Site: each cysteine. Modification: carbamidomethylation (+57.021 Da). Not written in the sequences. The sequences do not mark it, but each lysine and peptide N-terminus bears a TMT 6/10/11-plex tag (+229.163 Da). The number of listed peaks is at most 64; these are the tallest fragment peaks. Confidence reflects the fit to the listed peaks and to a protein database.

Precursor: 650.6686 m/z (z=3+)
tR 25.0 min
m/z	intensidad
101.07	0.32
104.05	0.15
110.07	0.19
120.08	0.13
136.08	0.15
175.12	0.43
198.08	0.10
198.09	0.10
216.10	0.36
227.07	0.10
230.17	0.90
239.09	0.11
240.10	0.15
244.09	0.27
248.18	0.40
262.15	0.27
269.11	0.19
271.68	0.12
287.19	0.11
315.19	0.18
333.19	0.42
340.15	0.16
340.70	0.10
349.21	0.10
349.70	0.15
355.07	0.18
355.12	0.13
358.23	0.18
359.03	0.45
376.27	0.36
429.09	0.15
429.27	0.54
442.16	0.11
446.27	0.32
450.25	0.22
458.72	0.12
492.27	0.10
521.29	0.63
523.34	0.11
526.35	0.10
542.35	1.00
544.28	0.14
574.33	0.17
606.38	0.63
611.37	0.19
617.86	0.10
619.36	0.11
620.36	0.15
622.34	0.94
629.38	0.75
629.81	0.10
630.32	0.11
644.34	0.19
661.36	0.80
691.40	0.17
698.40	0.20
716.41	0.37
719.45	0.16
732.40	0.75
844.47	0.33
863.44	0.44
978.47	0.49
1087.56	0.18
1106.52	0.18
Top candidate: QALSSQQDMASQIASR (prob. 0.99)
Calculated mass: 1948.9839 Da
Precursor mass error: +0.0 ppm
Explained intensity: 57%
Bonds covered: 15 of 15
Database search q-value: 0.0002
Peaks accounted for:
101.07  imm. Q
104.05  imm. M
175.12  y1
198.09  internal SQ-H2O
216.10  internal SQ
230.17  whole tag
244.09  internal QD
262.15  y2
333.19  y3
358.23  b1
429.27  b2
446.27  y4
542.35  b3
574.33  y5
611.37  b4-H2O
629.38  b4
644.34  y6-NH3
661.36  y6
698.40  b5-H2O
716.41  b5
732.40  y7
844.47  b6
863.44  y8
978.47  y9
1087.56  b8
1106.52  y10

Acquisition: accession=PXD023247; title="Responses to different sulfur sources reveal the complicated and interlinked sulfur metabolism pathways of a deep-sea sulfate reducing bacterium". Sample from Oceanidesulfovibrio marinus. Experimental condition: run type: fraction series; strain: CS1; material: cells. The protease here was trypsin. The mass spectrometer used was Q Exactive Plus, with HCD as the fragmentation method.